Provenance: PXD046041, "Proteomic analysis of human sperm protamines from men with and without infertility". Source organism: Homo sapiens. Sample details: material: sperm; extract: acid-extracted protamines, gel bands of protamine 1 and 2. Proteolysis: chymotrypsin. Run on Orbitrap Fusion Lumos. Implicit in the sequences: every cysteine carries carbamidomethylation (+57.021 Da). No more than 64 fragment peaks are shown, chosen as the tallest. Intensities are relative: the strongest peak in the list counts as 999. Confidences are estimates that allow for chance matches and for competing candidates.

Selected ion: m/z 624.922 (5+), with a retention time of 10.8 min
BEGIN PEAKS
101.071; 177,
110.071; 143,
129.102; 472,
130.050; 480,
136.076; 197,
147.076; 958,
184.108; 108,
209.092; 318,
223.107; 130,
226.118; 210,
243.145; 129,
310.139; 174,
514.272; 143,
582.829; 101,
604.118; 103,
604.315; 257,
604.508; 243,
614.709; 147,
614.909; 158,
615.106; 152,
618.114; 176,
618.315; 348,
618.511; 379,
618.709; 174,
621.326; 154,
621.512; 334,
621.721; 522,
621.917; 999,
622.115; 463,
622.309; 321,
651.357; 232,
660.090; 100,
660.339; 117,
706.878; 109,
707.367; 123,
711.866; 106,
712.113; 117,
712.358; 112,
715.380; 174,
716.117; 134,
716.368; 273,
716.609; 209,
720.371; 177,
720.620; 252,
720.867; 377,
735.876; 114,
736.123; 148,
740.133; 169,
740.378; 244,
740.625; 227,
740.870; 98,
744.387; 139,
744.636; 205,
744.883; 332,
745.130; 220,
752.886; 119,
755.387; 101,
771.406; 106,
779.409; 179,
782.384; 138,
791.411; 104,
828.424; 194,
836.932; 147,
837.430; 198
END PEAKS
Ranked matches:
* NKNQHQTKNLNQDQQHGRKANKISYQ, probable, 90%
Modifications: none | Chemical formula: C129H210N48O43 | Theoretical neutral mass: 3119.5721 Da | Share of listed intensity explained: 35% | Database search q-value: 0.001 | Source protein: Semenogelin-1 (SEMG1, P04279) | Position in protein: 264-289 | Specificity: one end was not made by the enzyme | Order taken from the database: N1-K2, N3-H5, Q6-Q12, G17-N21, K22-S24
Interpreted peaks: [(147.08, "y1"), (310.14, "y2"), (582.83, "y10++"), (651.36, "y11++"), (715.38, "y12++"), (779.41, "y13++"), (836.93, "y14++"), (243.15, "b2"), (622.31, "b5"), (782.38, "b13++"), (828.42, "b21+++"), (130.05, "y1-NH3"), (706.88, "y12-NH3++"), (226.12, "b2-NH3"), (716.37, "b12-NH3++"), (621.33, "prec-H2O^5"), (621.51, "prec-NH3^5"), (101.07, "Q immonium"), (110.07, "H immonium"), (136.08, "Y immonium"), (837.43, "y14++ isotope")]